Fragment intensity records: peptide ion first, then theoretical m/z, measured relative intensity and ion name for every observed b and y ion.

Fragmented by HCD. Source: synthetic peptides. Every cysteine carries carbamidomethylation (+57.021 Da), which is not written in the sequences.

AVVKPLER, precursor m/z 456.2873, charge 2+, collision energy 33
171.11(30) b2
175.12(15) y1
257.65(4) y4(2+)
270.18(3) b3
304.16(1) y2
321.70(11) y5(2+)
371.23(6) y6(2+)
417.25(2) y3
420.77(4) y7(2+)
495.33(1) b5
514.30(100) y4
642.39(32) y5
737.46(1) b7
741.46(41) y6
840.53(1) y7

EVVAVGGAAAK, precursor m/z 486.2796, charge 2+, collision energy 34
147.11(36) y1
218.15(24) y2
229.12(52) b2
287.17(4) y7(2+)
289.19(20) y3
360.22(7) y4
399.22(13) b4
417.25(15) y5
474.27(100) y6
555.31(2) b6
573.34(68) y7
644.37(78) y8
683.37(3) b8
743.44(51) y9
842.51(4) y10

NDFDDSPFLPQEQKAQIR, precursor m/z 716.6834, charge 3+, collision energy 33
175.12(7) y1
230.08(33) b2
288.20(3) y2
377.15(12) b3
416.26(3) y3
487.30(8) y4
492.17(2) b4
500.78(3) y8(2+)
549.31(54) y9(2+)
605.85(17) y10(2+)
615.39(5) y5
679.38(3) y11(2+)
694.23(1) b6
727.91(35) y12(2+)
743.45(8) y6
771.43(12) y13(2+)
828.94(6) y14(2+)
872.49(9) y7
886.45(9) y15(2+)
959.99(4) y16(2+)
1000.55(5) y8
1097.61(100) y9
1210.69(8) y10
1357.76(2) y11
1454.81(2) y12

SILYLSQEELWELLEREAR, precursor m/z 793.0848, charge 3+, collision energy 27
175.12(3) y1
201.12(28) b2
246.16(2) y2
314.21(22) b3
443.76(1) y7(2+)
477.27(8) b4
531.30(2) y4
590.35(1) b5
601.32(2) y9(2+)
657.86(3) y10(2+)
722.38(6) y11(2+)
786.90(12) y12(2+)
850.93(17) y13(2+)
894.45(100) y14(2+)
950.99(95) y15(2+)
1015.55(1) y8
1032.52(87) y16(2+)
1089.07(65) y17(2+)
1314.72(1) y10

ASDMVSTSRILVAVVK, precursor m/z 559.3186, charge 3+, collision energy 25
147.11(6) y1
159.08(16) b2
246.18(2) y2
274.10(14) b3
405.14(6) b4
416.29(1) y4
492.83(1) y9(2+)
504.21(6) b5
515.36(3) y5
543.36(6) y10(2+)
586.87(70) y11(2+)
628.44(2) y6
636.41(65) y12(2+)
701.93(34) y13(2+)
759.44(100) y14(2+)
765.42(3) b15(2+)
802.96(30) y15(2+)

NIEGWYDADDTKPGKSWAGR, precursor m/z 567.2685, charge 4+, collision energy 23
175.12(1) y1
228.13(52) b2
232.14(1) y2
288.65(3) y5(2+)
303.18(3) y3
357.18(22) b3
363.21(6) y10(3+)
401.55(3) y11(3+)
414.20(4) b4
429.73(12) y8(2+)
439.89(3) y12(3+)
463.57(11) y13(3+)
489.26(2) y4
493.78(1) y9(2+)
501.91(19) y14(3+)
544.30(9) y10(2+)
556.27(100) y15(3+)
576.29(3) y5
600.28(7) b5
601.82(7) y11(2+)
618.29(31) y16(3+)
637.30(73) y17(3+)
659.33(18) y12(2+)
680.31(76) y18(3+)
694.85(20) y13(2+)
752.36(25) y14(2+)
833.89(21) y15(2+)
858.46(2) y8
878.37(3) b7
926.93(1) y16(2+)
955.45(5) y17(2+)

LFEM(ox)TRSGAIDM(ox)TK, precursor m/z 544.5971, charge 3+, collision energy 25
147.11(1) y1
248.16(1) y2
261.16(15) b2
390.20(1) b3
395.20(2) y3
397.70(2) b6(2+)
441.21(1) b7(2+)
497.75(2) y9(2+)
505.24(1) b9(2+)
510.22(2) y4
548.28(5) y10(2+)
621.79(14) y11(2+)
623.31(2) y5
686.32(100) y12(2+)
694.34(1) y6
751.37(3) y7
759.85(48) y13(2+)
838.40(1) y8
1009.48(1) b9

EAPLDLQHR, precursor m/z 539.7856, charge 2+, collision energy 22
175.12(2) y1
201.09(3) b2
298.14(1) b3
312.18(2) y2
439.75(100) y7(2+)
475.26(5) y8(2+)
526.25(1) b5
553.32(4) y4
639.33(1) b6
668.35(5) y5
781.43(3) y6
878.48(11) y7
904.45(1) b8

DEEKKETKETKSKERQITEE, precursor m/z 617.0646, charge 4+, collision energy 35
148.06(100) y1
245.08(32) b2
277.10(7) y2
374.12(5) b3
378.15(6) y3
494.75(14) b8(2+)
535.95(4) y13(3+)
559.27(4) b9(2+)
560.29(5) y9(2+)
564.29(4) b14(3+)
569.64(7) y14(3+)
609.80(6) b10(2+)
616.32(10) b15(3+)
630.31(7) b5
655.35(4) y16(3+)
659.01(12) b16(3+)
673.84(10) b11(2+)
674.86(9) y11(2+)
696.70(20) b17(3+)
698.05(8) y17(3+)
730.39(39) b18(3+)
739.38(16) y12(2+)
741.06(10) y18(3+)
759.35(14) b6
773.40(41) b19(3+)

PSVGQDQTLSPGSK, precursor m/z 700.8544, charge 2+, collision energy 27
147.11(30) y1
185.09(39) b2
284.16(17) b3
388.22(100) y4
469.24(22) b5
475.25(49) y5
584.27(18) b6
608.81(17) y12(2+)
932.47(39) y9
1117.55(63) y11

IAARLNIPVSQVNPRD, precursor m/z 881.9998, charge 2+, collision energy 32
185.13(8) b2
256.17(8) b3
387.20(36) y3
412.27(18) b4
501.24(15) y4
525.35(7) b5
752.48(31) b7
914.47(8) y8
948.60(10) b9
1011.52(100) y9
1124.61(11) y10
1163.69(9) b11
1238.65(28) y11
1262.76(14) b12
1351.73(31) y12
1376.80(39) b13